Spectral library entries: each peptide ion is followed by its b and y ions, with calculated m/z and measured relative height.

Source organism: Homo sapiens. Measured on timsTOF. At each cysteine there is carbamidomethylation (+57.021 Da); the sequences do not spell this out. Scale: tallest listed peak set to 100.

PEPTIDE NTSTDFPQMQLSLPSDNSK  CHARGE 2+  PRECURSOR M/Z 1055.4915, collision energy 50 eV
303.130 44 b3
519.205 23 b5
550.247 30 y5
647.299 87 y6
666.273 100 b6
760.384 56 y7
847.416 42 y8
891.384 14 b8
960.500 31 y9
1463.683 27 b13

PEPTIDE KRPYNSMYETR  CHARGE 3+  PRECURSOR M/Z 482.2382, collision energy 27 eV
276.167 85 y2
405.209 90 y3
568.273 100 y4
659.362 79 b5
699.313 49 y5
746.394 78 b6
786.345 89 y6
877.435 14 b7

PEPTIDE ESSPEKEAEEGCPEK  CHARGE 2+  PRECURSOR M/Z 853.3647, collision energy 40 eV
373.208 90 y3
533.239 100 y4
590.260 41 y5
658.304 10 b6
919.383 76 y8
1048.425 39 y9
1116.469 45 b10
1176.520 66 y10